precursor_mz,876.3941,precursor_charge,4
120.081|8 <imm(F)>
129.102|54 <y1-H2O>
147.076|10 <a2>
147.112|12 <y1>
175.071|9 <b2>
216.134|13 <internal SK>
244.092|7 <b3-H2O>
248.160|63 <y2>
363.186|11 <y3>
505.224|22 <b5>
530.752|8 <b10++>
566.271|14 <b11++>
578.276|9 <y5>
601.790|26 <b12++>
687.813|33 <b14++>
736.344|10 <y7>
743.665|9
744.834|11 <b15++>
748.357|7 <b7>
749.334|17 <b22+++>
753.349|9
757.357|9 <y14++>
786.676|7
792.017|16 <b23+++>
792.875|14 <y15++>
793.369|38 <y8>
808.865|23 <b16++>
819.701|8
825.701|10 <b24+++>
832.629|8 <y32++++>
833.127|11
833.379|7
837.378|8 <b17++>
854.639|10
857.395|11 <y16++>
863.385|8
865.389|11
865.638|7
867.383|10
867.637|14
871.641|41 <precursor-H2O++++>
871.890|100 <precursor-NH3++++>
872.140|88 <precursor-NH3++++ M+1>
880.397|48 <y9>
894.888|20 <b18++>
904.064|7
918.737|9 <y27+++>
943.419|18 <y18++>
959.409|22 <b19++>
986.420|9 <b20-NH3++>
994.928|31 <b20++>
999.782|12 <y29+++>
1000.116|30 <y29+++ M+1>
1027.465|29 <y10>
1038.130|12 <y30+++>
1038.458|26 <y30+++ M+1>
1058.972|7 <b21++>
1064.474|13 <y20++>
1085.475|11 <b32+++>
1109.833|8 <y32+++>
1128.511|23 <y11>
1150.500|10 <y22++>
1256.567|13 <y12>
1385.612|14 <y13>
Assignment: SSSKDSRPSQAAGDNQGDEAKEQTFSGGTSQDTK isolated at M+1 (confidence 90%)
Chemical formula: C138H221N45O62
Calculated mass: 3500.5524 Da
Bond coverage: 25 of 33
Source protein: Thyroid hormone receptor-associated protein 3 (THRAP3, Q9Y2W1)
Position in protein: 182-215
Measured neutral mass: 3501.547 Da (M+1 peak)
Stretches of unproven order: S3-K4, S6-R7, P8-Q10, G13-D14, G28-T29, S30-Q31

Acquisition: The sample was prepared from Homo sapiens. The protease here was trypsin. Spectra were acquired by HCD fragmentation.